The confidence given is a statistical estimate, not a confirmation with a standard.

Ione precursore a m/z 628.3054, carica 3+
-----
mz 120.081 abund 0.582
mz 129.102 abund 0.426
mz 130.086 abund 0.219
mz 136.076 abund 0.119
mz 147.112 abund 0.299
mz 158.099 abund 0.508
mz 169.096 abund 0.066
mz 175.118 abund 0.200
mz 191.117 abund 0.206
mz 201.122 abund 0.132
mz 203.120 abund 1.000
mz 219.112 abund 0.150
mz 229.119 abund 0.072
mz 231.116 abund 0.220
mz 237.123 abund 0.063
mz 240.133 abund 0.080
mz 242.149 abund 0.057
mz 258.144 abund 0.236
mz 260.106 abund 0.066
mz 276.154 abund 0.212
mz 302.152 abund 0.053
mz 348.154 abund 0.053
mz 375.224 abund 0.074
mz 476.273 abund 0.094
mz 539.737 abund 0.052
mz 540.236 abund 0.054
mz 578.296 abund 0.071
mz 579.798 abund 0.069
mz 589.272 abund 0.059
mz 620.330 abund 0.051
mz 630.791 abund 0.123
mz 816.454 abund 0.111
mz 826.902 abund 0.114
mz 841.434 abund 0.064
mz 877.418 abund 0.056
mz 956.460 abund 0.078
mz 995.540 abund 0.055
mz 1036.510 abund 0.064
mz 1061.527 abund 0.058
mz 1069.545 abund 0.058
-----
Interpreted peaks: [(147.112, "y1"), (276.154, "y2"), (375.224, "y3"), (476.273, "y4"), (841.434, "y7"), (956.460, "y8"), (1069.545, "y9"), (826.902, "y14²⁺"), (231.116, "b2"), (302.152, "b3"), (129.102, "y1-H2O"), (130.086, "y1-NH3"), (258.144, "y2-H2O"), (203.120, "a2"), (191.117, "internal AF-CO"), (201.122, "internal VT"), (219.112, "internal AF"), (229.119, "internal ID"), (120.081, "imm F")]
Leading candidate: MVAFNNHIDHEVTVEK
Confidence: confident, 99%
Modifications: none
Formula: C82H127N23O26S
Theoretical neutral mass: 1881.9043 Da
Error: -5.3 ppm
Bonds covered: 9 of 15
Protein: Midasin (Mdn1, A2ANY6)
Taxon: Mus musculus

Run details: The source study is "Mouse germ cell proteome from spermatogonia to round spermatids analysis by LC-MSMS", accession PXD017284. The material is from Mus musculus. Sample conditions: material: male germ cells; fraction: fraction 1. Digestion of the proteins employed trypsin. Note that the data were acquired on Q Exactive HF with HCD fragmentation.